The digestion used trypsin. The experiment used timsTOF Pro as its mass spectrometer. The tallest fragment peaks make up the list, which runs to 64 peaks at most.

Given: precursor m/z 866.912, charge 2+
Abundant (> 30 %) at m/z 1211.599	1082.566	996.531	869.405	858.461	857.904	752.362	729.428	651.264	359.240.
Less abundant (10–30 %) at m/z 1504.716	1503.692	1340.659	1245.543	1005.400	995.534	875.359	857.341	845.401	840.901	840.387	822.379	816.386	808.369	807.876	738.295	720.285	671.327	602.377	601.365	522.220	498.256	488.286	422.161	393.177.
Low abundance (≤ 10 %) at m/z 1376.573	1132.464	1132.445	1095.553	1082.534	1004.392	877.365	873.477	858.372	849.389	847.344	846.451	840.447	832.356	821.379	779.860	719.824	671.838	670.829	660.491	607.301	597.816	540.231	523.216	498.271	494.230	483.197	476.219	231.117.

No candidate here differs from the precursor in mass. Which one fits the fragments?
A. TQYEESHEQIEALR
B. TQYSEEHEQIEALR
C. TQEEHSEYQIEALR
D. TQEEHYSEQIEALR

Answer: A

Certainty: confident
Explained peaks: 729.428: y6; 752.362: y12^2+; 858.461: y7; 857.904: precursor-H2O^2+; 1082.566: y9; 651.264: b5; 359.240: y3; 1211.599: y10; 488.286: y4; 601.365: y5; 995.534: y8; 522.220: b4; 875.359: b7; 1503.692: y12; 816.386: y13^2+; 738.295: b6; 807.876: y13-NH3^2+; 1245.543: b10; 393.177: b3; 1340.659: y11; 720.285: b6-H2O; 857.341: b7-H2O; 670.829: y11^2+; 1132.445: b9; 1004.392: b8; 498.271: y8^2+; 840.447: y7-H2O; 779.860: b13^2+